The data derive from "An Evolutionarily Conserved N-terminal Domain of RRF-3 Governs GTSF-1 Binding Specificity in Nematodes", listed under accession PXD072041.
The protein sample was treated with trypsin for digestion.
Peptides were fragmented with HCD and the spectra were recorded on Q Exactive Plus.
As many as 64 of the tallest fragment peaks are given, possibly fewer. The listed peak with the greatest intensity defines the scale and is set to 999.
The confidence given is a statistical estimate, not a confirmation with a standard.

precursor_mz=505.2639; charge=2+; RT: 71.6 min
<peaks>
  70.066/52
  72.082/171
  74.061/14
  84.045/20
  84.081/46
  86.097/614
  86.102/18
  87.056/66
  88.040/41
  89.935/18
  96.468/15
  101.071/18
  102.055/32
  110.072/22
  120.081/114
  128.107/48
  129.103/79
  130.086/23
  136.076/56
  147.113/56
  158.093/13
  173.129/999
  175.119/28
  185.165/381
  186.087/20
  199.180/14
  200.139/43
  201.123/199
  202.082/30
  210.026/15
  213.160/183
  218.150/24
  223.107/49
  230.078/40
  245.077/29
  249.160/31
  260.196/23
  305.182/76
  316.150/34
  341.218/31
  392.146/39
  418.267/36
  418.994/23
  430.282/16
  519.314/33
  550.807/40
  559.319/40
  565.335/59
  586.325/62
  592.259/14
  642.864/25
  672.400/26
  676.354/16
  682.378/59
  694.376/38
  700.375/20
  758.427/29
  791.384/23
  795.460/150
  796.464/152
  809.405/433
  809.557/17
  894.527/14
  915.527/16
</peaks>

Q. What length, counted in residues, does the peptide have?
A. 9 residues in total.

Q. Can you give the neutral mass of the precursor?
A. A neutral mass of 1008.513 Da follows from (m/z − 1.00728) × 2.

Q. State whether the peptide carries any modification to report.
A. No, none to report.

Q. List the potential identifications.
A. SIDEFLSAK (very high)

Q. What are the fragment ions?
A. y1 at 147.11 | y2 at 218.15 | y3 at 305.18 | y4 at 418.27 | y5 at 565.34 | y6 at 694.38 | y7 at 809.41 | b2 at 201.12 | b3 at 316.15 | b5 at 592.26 | y1-H2O at 129.10 | y1-NH3 at 130.09 | y2-H2O at 200.14 | a2 at 173.13 | int(DE) at 245.08 | int(DEF) at 392.15 | imm. E-H2O at 84.05 | imm. K-NH3 at 84.08 | imm. L/I at 86.10 | imm. D at 88.04 | imm. E at 102.06 | imm. F at 120.08
Likely co-fragmented peptide: LVLYTSALK (2+), giving b2 at 213.16 | y2 at 260.20 | y5 at 519.31 | y6 at 682.38 | y7 at 795.46 | y8 at 894.53